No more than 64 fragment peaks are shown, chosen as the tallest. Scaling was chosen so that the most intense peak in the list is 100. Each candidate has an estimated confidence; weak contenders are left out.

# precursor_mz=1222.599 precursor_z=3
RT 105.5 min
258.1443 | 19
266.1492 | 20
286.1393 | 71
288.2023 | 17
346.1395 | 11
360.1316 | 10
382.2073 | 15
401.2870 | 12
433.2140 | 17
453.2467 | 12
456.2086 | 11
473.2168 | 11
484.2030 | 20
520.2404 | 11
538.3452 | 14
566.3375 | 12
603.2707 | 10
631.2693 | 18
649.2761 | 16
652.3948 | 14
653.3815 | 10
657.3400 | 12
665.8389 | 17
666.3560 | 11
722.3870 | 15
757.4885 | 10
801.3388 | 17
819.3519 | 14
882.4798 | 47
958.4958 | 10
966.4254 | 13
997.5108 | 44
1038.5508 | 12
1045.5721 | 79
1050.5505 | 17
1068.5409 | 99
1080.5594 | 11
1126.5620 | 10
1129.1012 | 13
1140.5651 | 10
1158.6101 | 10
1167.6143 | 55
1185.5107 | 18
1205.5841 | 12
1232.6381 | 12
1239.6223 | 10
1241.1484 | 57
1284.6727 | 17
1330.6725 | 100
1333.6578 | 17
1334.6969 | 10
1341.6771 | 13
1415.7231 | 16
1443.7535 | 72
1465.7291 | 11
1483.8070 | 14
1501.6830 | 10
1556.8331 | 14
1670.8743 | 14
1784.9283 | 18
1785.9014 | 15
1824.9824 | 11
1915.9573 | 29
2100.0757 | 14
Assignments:
288.2023  y2 +IR
401.2870  y3 +L
538.3452  y4 +H
652.3948  y5 +N
882.4798  y7 +TE
997.5108  y8 +D
1068.5409  y9 +A
1167.6143  y10 +V
1330.6725  y11 +Y
665.8389  y11 2+
1443.7535  y12 +I
722.3870  y12 2+
1556.8331  y13 +I
1670.8743  y14 +N
1784.9283  y15 +N
1915.9573  y16 +M
958.4958  y16 2+
2100.0757  y18 +AI
1050.5505  y18 2+
1241.1484  y22 2+
1284.6727  y23 2+ +S
1341.6771  y24 2+ +N
1465.7291  y26 2+ +TF
286.1393  b3 +DGI
433.2140  b4 +F
520.2404  b5 +S
649.2761  b6 +E
1185.5107  b11
382.2073  y6-H2O 2+
657.3400  y11-NH3 2+
1232.6381  y22-NH3 2+
631.2693  b6-H2O
819.3519  b8-H2O
966.4254  b9-H2O
258.1443  a3
360.1316  internal-MNN
453.2467  internal-PQGVA
473.2168  internal-IMNN
Possible identities:
#1 DGIFSESTFNSPQGVAIMNNIIYVADTENHLIR 99%
Elemental formula: C161H249N43O53S
Cleavages seen: 23 of 32
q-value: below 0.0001
Organism: Homo sapiens
Residues whose order the peaks leave open: D1-I3, T8-F9, P12-V15, A16-I17, T27-E28, I32-R33

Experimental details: Biological source: Homo sapiens. Experimental condition: strain: HEK293; material: cell lysate; extract: GFP-Trap affinity pull-down. Protease used: trypsin. Spectra were recorded on Q Exactive HF-X using HCD fragmentation.